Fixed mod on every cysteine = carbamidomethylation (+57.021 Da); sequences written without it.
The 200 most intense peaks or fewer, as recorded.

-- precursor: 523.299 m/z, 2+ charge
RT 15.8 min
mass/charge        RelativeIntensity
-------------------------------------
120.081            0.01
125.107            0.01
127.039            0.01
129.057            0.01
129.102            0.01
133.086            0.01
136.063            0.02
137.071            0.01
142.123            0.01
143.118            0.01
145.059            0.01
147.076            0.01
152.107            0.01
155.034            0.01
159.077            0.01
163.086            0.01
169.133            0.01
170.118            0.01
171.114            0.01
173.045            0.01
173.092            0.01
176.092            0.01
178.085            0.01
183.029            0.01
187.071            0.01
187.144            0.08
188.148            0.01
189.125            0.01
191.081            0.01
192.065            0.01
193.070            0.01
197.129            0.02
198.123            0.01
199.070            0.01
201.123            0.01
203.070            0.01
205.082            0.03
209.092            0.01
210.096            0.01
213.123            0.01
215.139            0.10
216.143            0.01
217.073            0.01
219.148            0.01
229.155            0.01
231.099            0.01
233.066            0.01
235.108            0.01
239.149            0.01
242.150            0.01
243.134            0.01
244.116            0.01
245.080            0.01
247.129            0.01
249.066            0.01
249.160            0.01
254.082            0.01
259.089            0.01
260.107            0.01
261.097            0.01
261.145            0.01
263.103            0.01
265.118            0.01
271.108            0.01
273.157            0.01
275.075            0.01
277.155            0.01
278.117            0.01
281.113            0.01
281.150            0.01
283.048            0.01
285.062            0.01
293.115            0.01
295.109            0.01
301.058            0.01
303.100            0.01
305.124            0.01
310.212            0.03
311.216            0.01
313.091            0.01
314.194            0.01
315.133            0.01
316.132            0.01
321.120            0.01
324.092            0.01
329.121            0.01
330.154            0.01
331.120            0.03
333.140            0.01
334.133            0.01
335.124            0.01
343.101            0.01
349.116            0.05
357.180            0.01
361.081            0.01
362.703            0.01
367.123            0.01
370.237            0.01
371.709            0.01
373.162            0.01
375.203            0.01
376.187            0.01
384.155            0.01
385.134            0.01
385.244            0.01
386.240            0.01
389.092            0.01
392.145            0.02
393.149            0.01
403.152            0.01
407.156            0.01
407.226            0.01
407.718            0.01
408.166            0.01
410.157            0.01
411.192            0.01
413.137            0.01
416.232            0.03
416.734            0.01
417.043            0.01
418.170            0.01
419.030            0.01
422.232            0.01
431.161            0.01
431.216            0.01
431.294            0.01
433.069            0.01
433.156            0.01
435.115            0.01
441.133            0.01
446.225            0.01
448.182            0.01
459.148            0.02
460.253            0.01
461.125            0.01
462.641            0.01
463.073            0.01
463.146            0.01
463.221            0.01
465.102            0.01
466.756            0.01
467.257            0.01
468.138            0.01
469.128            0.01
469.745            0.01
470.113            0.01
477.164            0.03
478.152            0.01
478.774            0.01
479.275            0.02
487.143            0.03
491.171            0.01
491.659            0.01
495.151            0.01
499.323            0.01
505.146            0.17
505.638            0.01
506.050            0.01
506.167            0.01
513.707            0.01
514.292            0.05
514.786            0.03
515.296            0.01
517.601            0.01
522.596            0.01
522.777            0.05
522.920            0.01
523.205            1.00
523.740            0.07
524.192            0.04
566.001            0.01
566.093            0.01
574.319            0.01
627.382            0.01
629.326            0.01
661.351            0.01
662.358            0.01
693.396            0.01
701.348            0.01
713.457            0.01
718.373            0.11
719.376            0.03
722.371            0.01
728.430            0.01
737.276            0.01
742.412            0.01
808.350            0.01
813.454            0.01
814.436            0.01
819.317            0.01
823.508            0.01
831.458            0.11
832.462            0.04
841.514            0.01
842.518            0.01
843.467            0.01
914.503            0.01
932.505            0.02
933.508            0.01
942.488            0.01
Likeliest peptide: LTIGSKLQDA 99%
Modified residues: none; Formula: C45H80N12O16; Monoisotopic mass: 1044.5815 Da; Intensity explained: 28%; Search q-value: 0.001; Neutral mass: 1044.583 Da; Residues whose order the peaks leave open: none
Assignments:
| m/z | ion |
|---|---|
| 205.082 | y2+ |
| 333.140 | y3+ |
| 446.225 | y4+ |
| 574.319 | y5+ |
| 661.351 | y6+ |
| 718.373 | y7+ |
| 831.458 | y8+ |
| 416.232 | y8++ |
| 932.505 | y9+ |
| 466.756 | y9++ |
| 215.139 | b2+ |
| 385.244 | b4+ |
| 713.457 | b7+ |
| 841.514 | b8+ |
| 478.774 | b9++ |
| 187.071 | y2-H2O+ |
| 315.133 | y3-H2O+ |
| 701.348 | y7-NH3+ |
| 813.454 | y8-H2O+ |
| 814.436 | y8-NH3+ |
| 407.226 | y8-H2O++ |
| 407.718 | y8-NH3++ |
| 197.129 | b2-H2O+ |
| 310.212 | b3-H2O+ |
| 823.508 | b8-H2O+ |
| 187.144 | a2+ |
| 514.292 | precursor-H2O++ |
| 514.786 | precursor-NH3++ |
| 143.118 | internal-IG-CO |
| 145.059 | internal-GS |
| 171.114 | internal-IG |
| 242.150 | internal-LQ |
| 273.157 | internal-GSK |
| 357.180 | internal-LQD |
| 386.240 | internal-IGSK |
| 188.148 | a2+ isotope |
| 216.143 | b2+ isotope |
| 311.216 | b3-H2O+ isotope |
| 416.734 | y8++ isotope |
| 467.257 | y9++ isotope |
| 662.358 | y6+ isotope |
| 719.376 | y7+ isotope |
| 832.462 | y8+ isotope |
| 842.518 | b8+ isotope |
| 933.508 | y9+ isotope |

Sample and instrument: Taxon: Homo sapiens. The sample: strain: A375; material: melanoma cells; genotype: wild type; extract: MHC class I immunopeptides (mild acid elution); method: Orbitrap Astral, data dependent acquisition. Keep in mind that nobody digested this sample with a protease before measuring it. The fragments were produced by HCD.